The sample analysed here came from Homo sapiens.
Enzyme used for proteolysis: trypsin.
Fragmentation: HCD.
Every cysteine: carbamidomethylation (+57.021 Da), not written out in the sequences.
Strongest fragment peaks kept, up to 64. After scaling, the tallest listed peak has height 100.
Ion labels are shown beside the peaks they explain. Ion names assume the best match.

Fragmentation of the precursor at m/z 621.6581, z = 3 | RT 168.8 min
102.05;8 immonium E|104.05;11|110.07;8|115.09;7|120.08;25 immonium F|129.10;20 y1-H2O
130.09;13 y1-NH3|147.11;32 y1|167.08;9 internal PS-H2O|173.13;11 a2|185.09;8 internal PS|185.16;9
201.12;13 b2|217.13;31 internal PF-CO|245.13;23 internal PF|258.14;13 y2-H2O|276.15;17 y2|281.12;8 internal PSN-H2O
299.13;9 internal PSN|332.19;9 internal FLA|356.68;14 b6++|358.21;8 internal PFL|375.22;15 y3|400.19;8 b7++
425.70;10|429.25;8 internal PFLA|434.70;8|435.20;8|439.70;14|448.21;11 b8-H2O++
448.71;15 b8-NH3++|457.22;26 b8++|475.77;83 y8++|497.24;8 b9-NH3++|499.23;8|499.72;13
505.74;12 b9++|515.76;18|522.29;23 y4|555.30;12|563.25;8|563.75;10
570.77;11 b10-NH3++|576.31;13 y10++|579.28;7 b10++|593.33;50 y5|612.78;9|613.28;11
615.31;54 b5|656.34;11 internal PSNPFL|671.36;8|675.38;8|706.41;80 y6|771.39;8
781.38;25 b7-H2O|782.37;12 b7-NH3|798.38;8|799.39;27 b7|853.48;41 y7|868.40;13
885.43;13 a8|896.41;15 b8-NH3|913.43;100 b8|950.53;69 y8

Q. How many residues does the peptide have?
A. 16 residues in total.

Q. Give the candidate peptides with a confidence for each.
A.
* LSREEPSNPFLAFVEK | confident, 99%

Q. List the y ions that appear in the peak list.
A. y1, y2, y3, y4, y5, y6, y7, y8 and y10.

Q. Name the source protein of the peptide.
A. Lysine-specific demethylase 3B (KDM3B, Q7LBC6), residues 628 to 643.

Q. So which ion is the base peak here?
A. The peak at m/z 913.43 is the ion b8, which here means the first 8 residues (LSREEPSN), charge 1+.